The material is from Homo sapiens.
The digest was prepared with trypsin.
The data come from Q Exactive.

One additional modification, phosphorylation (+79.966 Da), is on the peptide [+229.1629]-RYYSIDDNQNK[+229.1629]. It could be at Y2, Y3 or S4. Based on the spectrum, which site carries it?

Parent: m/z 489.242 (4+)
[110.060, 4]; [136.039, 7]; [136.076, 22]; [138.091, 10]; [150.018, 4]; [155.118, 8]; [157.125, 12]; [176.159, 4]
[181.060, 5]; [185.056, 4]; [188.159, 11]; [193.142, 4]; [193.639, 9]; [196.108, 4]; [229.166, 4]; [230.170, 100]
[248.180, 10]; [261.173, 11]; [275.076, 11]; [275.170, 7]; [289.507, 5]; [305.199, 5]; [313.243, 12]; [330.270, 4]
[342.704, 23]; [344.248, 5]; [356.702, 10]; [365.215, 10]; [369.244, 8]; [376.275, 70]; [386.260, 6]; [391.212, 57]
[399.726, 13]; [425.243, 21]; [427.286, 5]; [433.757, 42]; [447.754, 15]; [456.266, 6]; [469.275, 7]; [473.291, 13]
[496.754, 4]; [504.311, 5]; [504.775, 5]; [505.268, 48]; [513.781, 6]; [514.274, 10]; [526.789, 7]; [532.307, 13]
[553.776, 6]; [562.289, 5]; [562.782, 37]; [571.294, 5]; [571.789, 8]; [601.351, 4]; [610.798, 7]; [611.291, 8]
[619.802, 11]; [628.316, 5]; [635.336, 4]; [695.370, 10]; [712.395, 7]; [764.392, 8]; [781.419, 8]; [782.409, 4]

Site = S4; peptide = [+229.1629]-RYYS[+79.9663]IDDNQNK[+229.1629]. S4 accounts for b3^2+ at 356.702 and b3 at 712.395, which Y3 cannot do. Fits S4, not Y2: b2^2+ at 275.170, b3^2+ at 356.702 and b3 at 712.395.

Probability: 99%
Ion assignments:
  136.08 Y immonium
  193.64 b1^2+
  230.17 cleaved tag
  275.17 b2^2+
  356.70 b3^2+
  376.28 y1
  391.21 b4-98^2+
  447.75 b5-98^2+
  473.29 y2-17
  505.27 b6-98^2+
  532.31 b2-17
  562.78 b7-98^2+
  601.35 y3-17
  619.80 b8-98^2+
  695.37 b3-17
  712.40 b3
  781.42 b4-98